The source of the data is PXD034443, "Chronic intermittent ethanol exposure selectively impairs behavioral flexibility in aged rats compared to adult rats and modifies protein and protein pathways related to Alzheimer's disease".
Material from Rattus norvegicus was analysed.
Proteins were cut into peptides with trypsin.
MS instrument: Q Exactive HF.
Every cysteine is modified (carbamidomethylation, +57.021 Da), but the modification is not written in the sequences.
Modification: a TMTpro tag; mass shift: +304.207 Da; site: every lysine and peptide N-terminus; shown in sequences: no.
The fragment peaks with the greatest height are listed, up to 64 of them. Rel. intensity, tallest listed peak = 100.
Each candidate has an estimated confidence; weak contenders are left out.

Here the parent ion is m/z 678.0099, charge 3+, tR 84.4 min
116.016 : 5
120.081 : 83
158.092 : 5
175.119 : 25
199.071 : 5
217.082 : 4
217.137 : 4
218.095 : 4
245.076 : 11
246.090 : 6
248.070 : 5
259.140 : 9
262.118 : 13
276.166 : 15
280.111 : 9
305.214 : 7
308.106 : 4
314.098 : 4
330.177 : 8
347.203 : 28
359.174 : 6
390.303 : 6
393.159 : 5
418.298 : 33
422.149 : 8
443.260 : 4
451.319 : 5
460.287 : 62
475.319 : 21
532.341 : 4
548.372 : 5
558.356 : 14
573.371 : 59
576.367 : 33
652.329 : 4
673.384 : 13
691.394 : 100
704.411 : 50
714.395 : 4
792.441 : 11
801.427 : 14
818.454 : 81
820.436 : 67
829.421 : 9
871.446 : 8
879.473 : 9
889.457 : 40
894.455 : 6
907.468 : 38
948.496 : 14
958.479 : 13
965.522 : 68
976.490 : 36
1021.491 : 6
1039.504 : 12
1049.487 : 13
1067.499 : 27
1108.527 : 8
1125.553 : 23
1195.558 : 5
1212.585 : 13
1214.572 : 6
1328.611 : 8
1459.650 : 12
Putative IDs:
  LGTDESCFNMILATR	0.99
PTMs: only the fixed ones
Monoisotopic mass: 2031.0090 Da
Precursor mass error: -0.5 ppm
From protein: Annexin (Anxa7, F7F6D1)
Neutral mass: 2031.008 Da
Stretches of unproven order: none
Ions assigned: Imm-F = 120.08, y1-NH3 = 158.09, y1 = 175.12, TD-H2O internal = 199.07, TD internal = 217.08, NM-CO internal = 218.10, DE internal = 245.08, NM internal = 246.09, SC internal = 248.07, y2-NH3 = 259.14, FN internal = 262.12, y2 = 276.17, CF-CO internal = 280.11, intact tag = 305.21, CF internal = 308.11, y3-NH3 = 330.18, y3 = 347.20, NMI internal = 359.17, a1 = 390.30, FNM internal = 393.16, b1 = 418.30, CFN internal = 422.15, y4-NH3 = 443.26, y4 = 460.29, b2 = 475.32, a3 = 548.37, b3-H2O = 558.36, y5 = 573.37, b3 = 576.37, b4-H2O = 673.38, b4 = 691.39, y6 = 704.41, a5 = 792.44, y7-NH3 = 801.43, y7 = 818.45, b5 = 820.44, a6 = 879.47, b6-H2O = 889.46, b6 = 907.47, y8-NH3 = 948.50, y8 = 965.52, a7 = 1039.50, b7-H2O = 1049.49, b7 = 1067.50, y9-NH3 = 1108.53, y9 = 1125.55, y10-NH3 = 1195.56, y10 = 1212.59, b8 = 1214.57, b9 = 1328.61, b10 = 1459.65